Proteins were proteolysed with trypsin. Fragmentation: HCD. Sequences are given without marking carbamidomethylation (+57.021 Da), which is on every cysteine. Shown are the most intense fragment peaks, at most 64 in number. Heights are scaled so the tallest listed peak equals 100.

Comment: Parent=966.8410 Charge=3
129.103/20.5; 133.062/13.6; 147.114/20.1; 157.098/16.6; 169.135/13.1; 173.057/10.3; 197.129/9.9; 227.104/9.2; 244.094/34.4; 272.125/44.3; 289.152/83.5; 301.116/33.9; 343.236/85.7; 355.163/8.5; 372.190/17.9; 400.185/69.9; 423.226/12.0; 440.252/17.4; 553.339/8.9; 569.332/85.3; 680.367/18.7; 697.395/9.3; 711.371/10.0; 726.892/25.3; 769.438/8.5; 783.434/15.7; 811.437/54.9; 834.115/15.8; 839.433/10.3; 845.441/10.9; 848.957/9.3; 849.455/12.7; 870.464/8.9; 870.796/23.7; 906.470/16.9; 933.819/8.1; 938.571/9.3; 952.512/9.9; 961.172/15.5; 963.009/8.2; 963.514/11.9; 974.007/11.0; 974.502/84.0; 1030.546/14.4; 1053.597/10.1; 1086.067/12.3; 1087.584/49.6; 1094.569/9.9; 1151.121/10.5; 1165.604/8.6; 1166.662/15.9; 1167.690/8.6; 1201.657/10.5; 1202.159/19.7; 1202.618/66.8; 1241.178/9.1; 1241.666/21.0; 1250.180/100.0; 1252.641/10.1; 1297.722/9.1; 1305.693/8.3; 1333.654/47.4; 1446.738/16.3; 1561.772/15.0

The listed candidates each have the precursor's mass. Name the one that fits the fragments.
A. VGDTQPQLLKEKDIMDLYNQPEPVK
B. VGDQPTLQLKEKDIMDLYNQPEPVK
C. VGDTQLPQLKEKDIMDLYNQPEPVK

The answer is B, VGDQPTLQLKEKDIMDLYNQPEPVK.

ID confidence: firm
Interpreted peaks: 1250.180 -> y(21)^2, 343.236 -> y(3), 569.332 -> y(5), 974.502 -> y(8), 400.185 -> b(4), 1202.618 -> y(10), 811.437 -> y(7), 1087.584 -> y(9), 1333.654 -> y(11), 272.125 -> b(3), 244.094 -> internal DQ, 301.116 -> internal GDQ, 726.892 -> b(13)^2, 1241.666 -> y(21)-17^2, 129.103 -> a(2), 147.114 -> y(1), 680.367 -> y(6)-17, 372.190 -> a(4), 440.252 -> internal QPTL, 906.470 -> b(16)^2, 157.098 -> b(2), 1446.738 -> y(12), 783.434 -> b(14)^2, 961.172 -> prec-17^3, 1561.772 -> y(13), 1030.546 -> y(17)^2, 169.135 -> internal PV-28, 849.455 -> b(15)^2 iso1, 1086.067 -> y(18)-17^2, 423.226 -> internal PEPV, 963.514 -> b(17)^2 iso1, 974.007 -> y(16)^2, 845.441 -> y(14)^2, 1151.121 -> y(19)^2, 173.057 -> internal GD, 839.433 -> b(8), 711.371 -> b(7), 1094.569 -> y(18)^2, 952.512 -> b(9), 197.129 -> internal PV, 848.957 -> b(15)^2, 697.395 -> y(6), 227.104 -> internal PE, 553.339 -> internal PTLQL, 1165.604 -> b(20)^2, 355.163 -> internal QPE, 1305.693 -> y(22)-17^2, 963.009 -> b(17)^2, 933.819 -> y(24)^3